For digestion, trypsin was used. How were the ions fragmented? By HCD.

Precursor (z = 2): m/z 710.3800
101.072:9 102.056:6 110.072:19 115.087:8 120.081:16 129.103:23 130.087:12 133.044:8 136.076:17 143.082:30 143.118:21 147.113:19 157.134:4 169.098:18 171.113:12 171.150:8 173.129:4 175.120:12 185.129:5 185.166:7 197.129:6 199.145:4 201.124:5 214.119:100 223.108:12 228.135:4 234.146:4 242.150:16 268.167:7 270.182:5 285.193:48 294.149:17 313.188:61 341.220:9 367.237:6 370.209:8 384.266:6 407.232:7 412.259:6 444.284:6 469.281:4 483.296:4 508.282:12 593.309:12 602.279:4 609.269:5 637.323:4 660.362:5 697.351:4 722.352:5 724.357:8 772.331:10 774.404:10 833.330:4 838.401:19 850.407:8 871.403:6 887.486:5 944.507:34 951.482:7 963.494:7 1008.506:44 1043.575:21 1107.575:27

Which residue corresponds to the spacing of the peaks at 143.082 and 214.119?
The gap equals 71.037 and corresponds to alanine (A), which has a residue mass of 71.037.

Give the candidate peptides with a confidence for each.
AAAVVGINSETIM[Oxidation]K [confident]

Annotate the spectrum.
y1 (147.11), y2 (294.15), y3 (407.23), y4 (508.28), y5 (637.32), y6 (724.36), y7 (838.40), y8 (951.48), y9 (1008.51), y10 (1107.58), b2 (143.08), b3 (214.12), b4 (313.19), b5 (412.26), b6 (469.28), y1-H2O (129.10), y1-NH3 (130.09), y4-CH4SO (444.28), y6-CH4SO (660.36), y7-CH4SO (774.40), y8-CH4SO (887.49), y9-CH4SO (944.51), y10-CH4SO (1043.58), a2 (115.09), a4 (285.19), AV-CO internal (143.12), AV internal (171.11), VV-CO internal (171.15), VV internal (199.15), IN internal (228.14), AAV internal (242.15), AVV internal (270.18), AAVV internal (341.22), immonium E (102.06)

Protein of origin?
Bifunctional methylenetetrahydrofolate dehydrogenase/cyclohydrolase, mitochondrial (MTHFD2, P13995), residues 91 to 104.

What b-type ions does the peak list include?
b2, b3, b4, b5 and b6.